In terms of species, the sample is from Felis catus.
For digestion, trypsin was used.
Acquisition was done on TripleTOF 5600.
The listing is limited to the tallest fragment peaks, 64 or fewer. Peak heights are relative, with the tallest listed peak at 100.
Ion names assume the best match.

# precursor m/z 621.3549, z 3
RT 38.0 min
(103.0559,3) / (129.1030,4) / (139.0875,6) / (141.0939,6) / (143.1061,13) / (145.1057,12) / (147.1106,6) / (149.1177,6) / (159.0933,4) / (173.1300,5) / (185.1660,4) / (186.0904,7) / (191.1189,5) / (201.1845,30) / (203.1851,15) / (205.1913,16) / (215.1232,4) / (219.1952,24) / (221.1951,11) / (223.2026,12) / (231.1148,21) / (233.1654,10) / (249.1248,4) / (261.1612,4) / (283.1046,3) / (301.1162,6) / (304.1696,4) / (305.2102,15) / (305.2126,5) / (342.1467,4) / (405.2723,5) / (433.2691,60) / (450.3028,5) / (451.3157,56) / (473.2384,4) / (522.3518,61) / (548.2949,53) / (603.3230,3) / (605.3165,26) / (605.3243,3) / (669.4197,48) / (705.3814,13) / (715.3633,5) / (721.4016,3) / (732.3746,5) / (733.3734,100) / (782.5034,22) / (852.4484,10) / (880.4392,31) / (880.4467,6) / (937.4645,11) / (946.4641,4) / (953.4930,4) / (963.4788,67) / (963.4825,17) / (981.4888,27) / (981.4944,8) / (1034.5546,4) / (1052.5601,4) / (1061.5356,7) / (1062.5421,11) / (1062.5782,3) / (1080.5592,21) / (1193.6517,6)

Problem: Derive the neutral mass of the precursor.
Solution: By the relation M = (m/z − 1.00728) × 3, M is 1861.043 Da.

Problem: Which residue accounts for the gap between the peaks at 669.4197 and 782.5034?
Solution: The step is 113.0837; leucine or isoleucine (L/I) has residue mass 113.0841 and matches it.

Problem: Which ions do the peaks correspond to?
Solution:
y1 +K[+304.2054] 451.3157
y2 +A 522.3518
y3 +F 669.4197
y4 +L 782.5034
b1 +[+304.2054]-Q 433.2691
b2 +D 548.2949
b3 +G 605.3165
b4 +Q 733.3734
b5 +F 880.4467
b6 +T 981.4944
b7 +V 1080.5592
b4-H2O 715.3633
b6-H2O 963.4825
b7-H2O 1062.5421
a1 405.2723
a4 705.3814
a5 852.4484
a6 953.4930
a7 1052.5601
tag ion 305.2102

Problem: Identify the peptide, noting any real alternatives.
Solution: [+304.2054]-QDGQFTVLFAK[+304.2054] - confident

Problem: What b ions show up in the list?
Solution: b1, b2, b3, b4, b5, b6 and b7.